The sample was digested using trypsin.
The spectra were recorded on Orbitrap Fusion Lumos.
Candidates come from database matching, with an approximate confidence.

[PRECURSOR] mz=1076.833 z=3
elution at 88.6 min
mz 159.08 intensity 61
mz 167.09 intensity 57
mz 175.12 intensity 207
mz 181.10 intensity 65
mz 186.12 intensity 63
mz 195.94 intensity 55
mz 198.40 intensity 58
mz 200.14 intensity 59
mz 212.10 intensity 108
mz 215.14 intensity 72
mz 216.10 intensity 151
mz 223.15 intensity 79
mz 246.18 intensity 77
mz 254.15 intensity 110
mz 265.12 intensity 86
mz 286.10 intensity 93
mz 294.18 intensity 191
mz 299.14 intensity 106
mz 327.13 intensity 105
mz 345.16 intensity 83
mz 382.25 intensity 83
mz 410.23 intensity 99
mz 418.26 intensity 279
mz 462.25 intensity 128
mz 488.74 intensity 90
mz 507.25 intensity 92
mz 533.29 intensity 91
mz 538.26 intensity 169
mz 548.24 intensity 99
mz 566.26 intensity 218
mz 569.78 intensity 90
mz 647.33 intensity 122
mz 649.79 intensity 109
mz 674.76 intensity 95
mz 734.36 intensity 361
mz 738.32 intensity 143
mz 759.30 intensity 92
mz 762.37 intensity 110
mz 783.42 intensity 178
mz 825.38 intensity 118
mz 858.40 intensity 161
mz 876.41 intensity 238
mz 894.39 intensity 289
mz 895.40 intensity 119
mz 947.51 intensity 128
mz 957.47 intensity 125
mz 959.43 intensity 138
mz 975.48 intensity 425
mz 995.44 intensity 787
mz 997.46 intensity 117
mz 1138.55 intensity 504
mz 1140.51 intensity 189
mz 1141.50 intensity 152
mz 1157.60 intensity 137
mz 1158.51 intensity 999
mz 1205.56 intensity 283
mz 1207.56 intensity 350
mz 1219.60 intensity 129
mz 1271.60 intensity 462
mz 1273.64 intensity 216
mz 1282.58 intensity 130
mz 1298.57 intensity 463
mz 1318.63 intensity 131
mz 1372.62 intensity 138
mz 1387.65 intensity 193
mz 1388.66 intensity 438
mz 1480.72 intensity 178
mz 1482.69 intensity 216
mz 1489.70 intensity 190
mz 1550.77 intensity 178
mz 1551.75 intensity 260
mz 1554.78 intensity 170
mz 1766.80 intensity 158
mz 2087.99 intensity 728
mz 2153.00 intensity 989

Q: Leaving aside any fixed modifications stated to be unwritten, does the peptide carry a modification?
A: Yes, it carries carbamidomethylation on C11 and carbamidomethylation on C22.

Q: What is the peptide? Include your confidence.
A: EIDAHPVNVYC[Carbamidomethyl]LAASDTTLYTC[Carbamidomethyl]SNDGTIK
Confidence: 0.99
Other possibilities: n/a

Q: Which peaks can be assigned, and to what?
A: 1158.51 y10 | 995.44 y9 | 1138.55 b10 | 1298.57 b11 | 1271.60 y11 | 975.48 b9 | 734.36 y7 | 894.39 y8 | 418.26 y4 | 876.41 b8 | 566.26 b5 | 1482.69 b13 | 1140.51 y10-H2O | 538.26 a5 | 858.40 b8-H2O | 1141.50 y10-NH3 | 1372.62 y12 | 1282.58 b23-H2O 2+ | 957.47 b9-H2O | 647.33 y6 | 762.37 b7 | 649.79 b11 2+ | 548.24 b5-H2O | 410.23 internal PVNV | 533.29 y5 | 569.78 b10 2+ | 265.12 internal YT | 215.14 a2 | 159.08 internal AS